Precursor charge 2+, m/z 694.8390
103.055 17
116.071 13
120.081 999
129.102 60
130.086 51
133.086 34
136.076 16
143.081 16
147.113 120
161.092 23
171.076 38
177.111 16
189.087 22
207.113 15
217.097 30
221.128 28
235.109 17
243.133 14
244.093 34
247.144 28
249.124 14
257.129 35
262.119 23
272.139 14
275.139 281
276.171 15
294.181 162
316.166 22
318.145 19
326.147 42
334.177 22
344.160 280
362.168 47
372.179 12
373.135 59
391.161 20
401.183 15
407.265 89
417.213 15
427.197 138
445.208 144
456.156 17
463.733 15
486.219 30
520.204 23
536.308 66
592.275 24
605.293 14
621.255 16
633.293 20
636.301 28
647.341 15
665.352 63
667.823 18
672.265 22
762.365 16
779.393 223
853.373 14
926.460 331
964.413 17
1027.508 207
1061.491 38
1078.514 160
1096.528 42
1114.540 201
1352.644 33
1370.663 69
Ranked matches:
#1 (+27.99)-VFSTFNEELFK | likely
Annotated peaks:
120.081  imm. F
926.460  y7
275.139  b2
344.160  b3-H2O
779.393  y6
1027.508  y8
1114.540  y9
294.181  y2
445.208  b4-H2O
147.113  y1
407.265  y3
536.308  y4
665.352  y5
129.102  y1-H2O
373.135  NEE internal
130.086  y1-NH3
362.168  b3
1096.528  y9-H2O
171.076  ST-H2O internal
257.129  b2-H2O
244.093  NE internal
217.097  FS-H2O internal
486.219  NEEL internal
221.128  TF-CO internal
247.144  a2
592.275  b5-H2O
161.092  ST-CO internal
262.119  FN internal
520.204  FNEE internal
189.087  ST internal
334.177  a3
391.161  FNE internal
235.109  FS internal
762.365  y6-NH3
276.171  y2-H2O
463.733  y7²⁺
207.113  FS-CO internal
647.341  y5-H2O
853.373  b7
243.133  EL internal
249.124  TF internal
372.179  EEL internal

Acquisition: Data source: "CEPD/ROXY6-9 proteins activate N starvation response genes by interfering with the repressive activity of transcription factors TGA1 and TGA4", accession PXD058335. The sample originates from Arabidopsis thaliana. Proximity labeling (TurboID) was used to identify proteins near the glutaredoxin-like protein ROXY9/CEPD in Arabidopsis roots, to understand how CEPDs activate nitrogen starvation response genes through TGA1/TGA4 transcription factors. Roots from UBQ10:HA2-TurboID-ROXY9 lines (cepd quadruple mutant background) and a UBQ10:HA2-TurboID control line, grown under full-nutrition or full-to-low nitrogen transfer regimes, were biotin-labeled in 4 independent experiments. The sample: strain: Col-0; material: root; treatment: biotin 150 µM, 1 h; extract: streptavidin pull-down of biotinylated proteins. Protein digestion was performed with trypsin. For these measurements the instrument was Q Exactive HF. Charge deconvolution was applied to those fragments whose charge was readable.